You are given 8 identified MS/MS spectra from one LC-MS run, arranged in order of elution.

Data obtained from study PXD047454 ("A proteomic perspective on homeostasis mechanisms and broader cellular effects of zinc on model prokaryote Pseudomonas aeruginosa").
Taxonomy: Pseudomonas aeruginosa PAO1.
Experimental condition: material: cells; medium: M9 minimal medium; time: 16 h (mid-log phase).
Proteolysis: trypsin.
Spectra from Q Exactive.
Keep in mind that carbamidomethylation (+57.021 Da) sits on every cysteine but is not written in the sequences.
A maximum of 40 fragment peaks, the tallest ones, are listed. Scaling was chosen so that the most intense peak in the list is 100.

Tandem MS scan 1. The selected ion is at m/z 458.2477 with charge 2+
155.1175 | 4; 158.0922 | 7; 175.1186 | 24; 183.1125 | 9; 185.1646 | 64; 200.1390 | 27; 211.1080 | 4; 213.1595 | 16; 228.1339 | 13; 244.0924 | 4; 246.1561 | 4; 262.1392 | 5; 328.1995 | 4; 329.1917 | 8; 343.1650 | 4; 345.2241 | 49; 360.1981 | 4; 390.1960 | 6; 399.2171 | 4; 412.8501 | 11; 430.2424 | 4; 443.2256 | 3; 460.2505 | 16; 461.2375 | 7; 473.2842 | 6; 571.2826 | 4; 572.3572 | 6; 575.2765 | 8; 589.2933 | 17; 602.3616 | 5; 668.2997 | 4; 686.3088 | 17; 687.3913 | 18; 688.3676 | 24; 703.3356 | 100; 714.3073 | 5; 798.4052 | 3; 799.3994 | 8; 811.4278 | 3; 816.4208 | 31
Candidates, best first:
- VLNEDGLR | 0.99
Assignments: 175.1186 is y1, 345.2241 is y3, 460.2505 is y4, 589.2933 is y5, 703.3356 is y6, 816.4208 is y7, 213.1595 is b2, 158.0922 is y1-NH3, 328.1995 is y3-NH3, 443.2256 is y4-NH3, 686.3088 is y6-NH3, 343.1650 is y6-H2O^2, 798.4052 is y7-H2O, 799.3994 is y7-NH3, 185.1646 is a2, 200.1390 is int LN-CO, 228.1339 is int LN, 244.0924 is int NE

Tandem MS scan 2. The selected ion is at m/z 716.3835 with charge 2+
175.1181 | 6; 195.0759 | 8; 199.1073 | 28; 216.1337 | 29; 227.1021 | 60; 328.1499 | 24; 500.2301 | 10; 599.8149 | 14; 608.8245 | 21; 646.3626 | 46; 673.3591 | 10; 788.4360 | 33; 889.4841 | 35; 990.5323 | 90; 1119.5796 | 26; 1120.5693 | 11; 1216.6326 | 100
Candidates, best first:
- SKPETTAAPNFLR | 0.99
Assignments: 175.1181 is y1, 646.3626 is y5, 788.4360 is y7, 889.4841 is y8, 990.5323 is y9, 1119.5796 is y10, 1216.6326 is y11, 608.8245 is y11^2, 216.1337 is b2, 599.8149 is y11-H2O^2, 199.1073 is b2-NH3, 227.1021 is int PE, 328.1499 is int PET, 500.2301 is int PETTA

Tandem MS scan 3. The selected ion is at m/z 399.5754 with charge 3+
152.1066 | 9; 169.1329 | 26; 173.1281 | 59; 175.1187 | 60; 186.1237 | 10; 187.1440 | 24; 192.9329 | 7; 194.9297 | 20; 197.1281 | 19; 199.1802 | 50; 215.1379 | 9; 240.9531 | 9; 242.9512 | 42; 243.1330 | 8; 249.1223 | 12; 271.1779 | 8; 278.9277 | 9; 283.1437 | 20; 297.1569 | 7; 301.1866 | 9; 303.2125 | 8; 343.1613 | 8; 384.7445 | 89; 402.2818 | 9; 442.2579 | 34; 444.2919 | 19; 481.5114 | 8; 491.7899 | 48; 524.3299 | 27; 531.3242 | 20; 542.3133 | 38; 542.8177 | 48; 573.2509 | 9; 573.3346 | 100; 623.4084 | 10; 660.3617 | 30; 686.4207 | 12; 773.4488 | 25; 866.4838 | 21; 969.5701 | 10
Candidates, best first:
- LTVDGAVLRPR | 0.99
Assignments: 175.1187 is y1, 271.1779 is y4^2, 384.7445 is y7^2, 442.2579 is y8^2, 491.7899 is y9^2, 542.3133 is y10^2, 215.1379 is b2, 524.3299 is y4-NH3, 866.4838 is y8-NH3, 197.1281 is b2-H2O, 187.1440 is a2, 343.1613 is int VDGA, 542.8177 is y10^2 M+1
Probably mixed in: YFEGKPVIEEVKR/4 at m/z 399.22, with 303.2125 is y2, 402.2818 is y3, 531.3242 is y4, 660.3617 is y5, 773.4488 is y6, 969.5701 is y8

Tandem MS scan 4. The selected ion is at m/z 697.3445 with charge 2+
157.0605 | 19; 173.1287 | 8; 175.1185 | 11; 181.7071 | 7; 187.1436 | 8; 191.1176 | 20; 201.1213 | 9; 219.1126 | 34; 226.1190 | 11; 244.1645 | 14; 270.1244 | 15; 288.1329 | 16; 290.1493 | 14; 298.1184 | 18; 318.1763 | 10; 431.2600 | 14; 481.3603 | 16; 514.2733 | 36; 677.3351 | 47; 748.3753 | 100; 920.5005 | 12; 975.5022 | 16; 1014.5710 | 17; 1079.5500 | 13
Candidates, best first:
- AFAENIAYGPANR | 0.99
Assignments: 175.1185 is y1, 514.2733 is y5, 677.3351 is y6, 748.3753 is y7, 975.5022 is y9, 219.1126 is b2, 290.1493 is b3, 191.1176 is a2, 226.1190 is int GPA

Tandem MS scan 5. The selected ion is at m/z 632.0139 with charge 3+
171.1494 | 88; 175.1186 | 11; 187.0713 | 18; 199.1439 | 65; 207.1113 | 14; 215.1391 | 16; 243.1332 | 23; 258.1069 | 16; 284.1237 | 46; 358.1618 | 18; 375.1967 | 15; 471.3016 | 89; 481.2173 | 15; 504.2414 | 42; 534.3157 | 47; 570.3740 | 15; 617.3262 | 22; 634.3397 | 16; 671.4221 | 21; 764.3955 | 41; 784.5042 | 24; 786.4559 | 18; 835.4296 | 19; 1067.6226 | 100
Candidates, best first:
- VVLEDAAEPGEITVPARK | 0.90
Assignments: 471.3016 is y4, 570.3740 is y5, 671.4221 is y6, 784.5042 is y7, 1067.6226 is y10, 534.3157 is y10^2, 199.1439 is b2, 171.1494 is a2, 187.0713 is int DA, 215.1391 is int IT, 243.1332 is int LE, 258.1069 is int DAA, 284.1237 is int EPG, 358.1618 is int LED

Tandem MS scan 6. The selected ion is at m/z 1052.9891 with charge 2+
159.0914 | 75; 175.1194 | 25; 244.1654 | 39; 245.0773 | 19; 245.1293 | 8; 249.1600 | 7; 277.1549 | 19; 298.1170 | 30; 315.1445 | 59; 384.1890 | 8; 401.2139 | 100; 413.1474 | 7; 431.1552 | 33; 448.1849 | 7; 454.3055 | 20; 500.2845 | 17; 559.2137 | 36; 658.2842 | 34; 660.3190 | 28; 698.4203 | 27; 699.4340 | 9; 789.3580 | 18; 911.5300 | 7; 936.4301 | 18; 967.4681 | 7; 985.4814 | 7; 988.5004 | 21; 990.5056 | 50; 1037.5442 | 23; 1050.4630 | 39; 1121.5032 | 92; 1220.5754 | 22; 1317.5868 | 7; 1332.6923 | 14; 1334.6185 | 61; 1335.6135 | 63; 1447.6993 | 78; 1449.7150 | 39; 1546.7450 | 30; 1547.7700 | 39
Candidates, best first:
- DEWQVLNVANFECVPER | 0.99
Assignments: 175.1194 is y1, 401.2139 is y3, 500.2845 is y4, 660.3190 is y5, 789.3580 is y6, 936.4301 is y7, 1050.4630 is y8, 1121.5032 is y9, 1220.5754 is y10, 1334.6185 is y11, 1447.6993 is y12, 245.0773 is b2, 431.1552 is b3, 559.2137 is b4, 658.2842 is b5, 384.1890 is y3-NH3, 1317.5868 is y11-NH3, 413.1474 is b3-H2O, 967.4681 is b8-NH3, 315.1445 is int WQ, 159.0914 is imm. W, 1335.6135 is y11 M+1

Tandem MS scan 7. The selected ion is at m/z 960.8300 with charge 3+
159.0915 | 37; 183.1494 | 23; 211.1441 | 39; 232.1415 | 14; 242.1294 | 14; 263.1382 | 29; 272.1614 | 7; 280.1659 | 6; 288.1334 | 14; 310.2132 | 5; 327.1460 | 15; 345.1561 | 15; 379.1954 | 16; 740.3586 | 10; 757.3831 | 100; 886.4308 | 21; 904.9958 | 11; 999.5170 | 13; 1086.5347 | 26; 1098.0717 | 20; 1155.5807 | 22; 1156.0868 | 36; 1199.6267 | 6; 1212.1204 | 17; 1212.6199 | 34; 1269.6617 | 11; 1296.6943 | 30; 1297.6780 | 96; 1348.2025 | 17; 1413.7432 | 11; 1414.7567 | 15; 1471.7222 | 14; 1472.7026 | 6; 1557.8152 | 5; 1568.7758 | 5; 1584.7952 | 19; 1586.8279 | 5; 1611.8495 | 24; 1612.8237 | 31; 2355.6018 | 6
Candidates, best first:
- WTGLLDSGQDRIELPLSLEPGLEEGR | 0.99
Assignments: 232.1415 is y2, 757.3831 is y7, 379.1954 is y7^2, 886.4308 is y8, 999.5170 is y9, 1086.5347 is y10, 1199.6267 is y11, 1296.6943 is y12, 1098.0717 is y20^2, 1155.5807 is y21^2, 1212.1204 is y22^2, 288.1334 is b2, 345.1561 is b3, 1471.7222 is b13, 1584.7952 is b14, 740.3586 is y7-NH3, 327.1460 is b3-H2O, 183.1494 is int LP-CO, 211.1441 is int LP, 272.1614 is int TGL, 159.0915 is imm. W, 1156.0868 is y21^2 M+1, 1212.6199 is y22^2 M+1

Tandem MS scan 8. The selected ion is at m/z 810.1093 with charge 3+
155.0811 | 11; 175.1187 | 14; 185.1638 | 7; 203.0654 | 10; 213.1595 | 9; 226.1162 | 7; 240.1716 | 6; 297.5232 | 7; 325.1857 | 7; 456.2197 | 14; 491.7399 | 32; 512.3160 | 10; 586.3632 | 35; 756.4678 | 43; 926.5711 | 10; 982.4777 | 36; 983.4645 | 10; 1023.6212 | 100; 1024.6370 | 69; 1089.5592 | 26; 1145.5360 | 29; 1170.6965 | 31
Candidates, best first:
- IPIAQCNNAYIFPGIGLGVIAAR | 0.90
Assignments: 175.1187 is y1, 586.3632 is y6, 756.4678 is y8, 926.5711 is y10, 1023.6212 is y11, 512.3160 is y11^2, 1170.6965 is y12, 982.4777 is b9, 1145.5360 is b10, 155.0811 is int PG, 185.1638 is int VI-CO, 213.1595 is int VI, 325.1857 is int PGIG